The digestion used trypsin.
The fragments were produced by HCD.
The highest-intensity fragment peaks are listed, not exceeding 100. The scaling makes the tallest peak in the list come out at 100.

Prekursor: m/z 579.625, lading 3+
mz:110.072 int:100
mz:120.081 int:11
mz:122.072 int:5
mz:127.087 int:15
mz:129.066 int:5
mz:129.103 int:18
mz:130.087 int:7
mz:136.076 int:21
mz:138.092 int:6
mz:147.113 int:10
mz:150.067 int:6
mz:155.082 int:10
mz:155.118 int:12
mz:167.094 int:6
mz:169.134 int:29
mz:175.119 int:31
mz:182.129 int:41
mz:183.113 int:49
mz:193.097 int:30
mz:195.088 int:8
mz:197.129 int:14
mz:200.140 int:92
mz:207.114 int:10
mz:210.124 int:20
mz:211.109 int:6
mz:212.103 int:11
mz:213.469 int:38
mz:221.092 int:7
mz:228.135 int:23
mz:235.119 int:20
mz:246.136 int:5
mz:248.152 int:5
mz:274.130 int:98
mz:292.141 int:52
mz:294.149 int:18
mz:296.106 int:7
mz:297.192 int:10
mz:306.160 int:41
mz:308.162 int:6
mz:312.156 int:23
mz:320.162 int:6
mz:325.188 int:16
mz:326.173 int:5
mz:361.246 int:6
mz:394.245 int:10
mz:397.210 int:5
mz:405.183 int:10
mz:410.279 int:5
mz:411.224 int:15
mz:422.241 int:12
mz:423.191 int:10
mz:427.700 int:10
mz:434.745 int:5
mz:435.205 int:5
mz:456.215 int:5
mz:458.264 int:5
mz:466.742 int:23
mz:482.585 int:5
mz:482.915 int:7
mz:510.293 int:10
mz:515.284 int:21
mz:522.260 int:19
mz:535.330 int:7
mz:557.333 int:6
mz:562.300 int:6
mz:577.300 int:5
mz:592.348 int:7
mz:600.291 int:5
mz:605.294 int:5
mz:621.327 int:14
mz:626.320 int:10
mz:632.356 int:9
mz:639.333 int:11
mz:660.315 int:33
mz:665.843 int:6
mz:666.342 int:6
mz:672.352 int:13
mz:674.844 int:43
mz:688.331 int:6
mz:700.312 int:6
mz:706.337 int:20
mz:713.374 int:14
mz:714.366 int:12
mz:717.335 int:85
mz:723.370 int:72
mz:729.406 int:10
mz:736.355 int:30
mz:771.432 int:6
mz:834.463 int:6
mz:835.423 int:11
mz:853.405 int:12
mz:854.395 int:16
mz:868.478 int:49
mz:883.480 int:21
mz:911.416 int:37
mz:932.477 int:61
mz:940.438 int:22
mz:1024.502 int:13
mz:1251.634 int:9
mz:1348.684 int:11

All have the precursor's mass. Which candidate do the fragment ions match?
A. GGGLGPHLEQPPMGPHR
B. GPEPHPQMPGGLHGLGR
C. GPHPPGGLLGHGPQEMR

C, GPHPPGGLLGHGPQEMR.

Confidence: 0.99
Matched peaks: {"175.12": "y1", "306.16": "y2", "435.21": "y3", "660.32": "y5", "717.34": "y6", "854.40": "y7", "427.70": "y7²⁺", "911.42": "y8", "456.22": "y8²⁺", "1024.50": "y9", "1251.63": "y12", "626.32": "y12²⁺", "1348.68": "y13", "674.84": "y13²⁺", "723.37": "y14²⁺", "482.59": "y14³⁺", "155.08": "b2", "292.14": "b3", "600.29": "b7", "713.37": "b8", "883.48": "b10", "700.31": "y6-NH3", "665.84": "y13-H2O²⁺", "714.37": "y14-H2O²⁺", "274.13": "b3-H2O", "127.09": "a2", "167.09": "int. GH-CO", "195.09": "int. GH", "212.10": "int. PGG", "235.12": "int. PH", "422.24": "int. PPGGL", "110.07": "immonium H", "482.92": "y14³⁺ 13C", "666.34": "y13-H2O²⁺ 13C"}
Probable co-eluting peptide: QVPVDVVEM[+15.9949]K [z=2] - y1 147.11, b2 228.14, y2 294.15, b3 325.19, y3 423.19, y4 522.26, y5 621.33, y6 736.36, y7 835.42, y8 932.48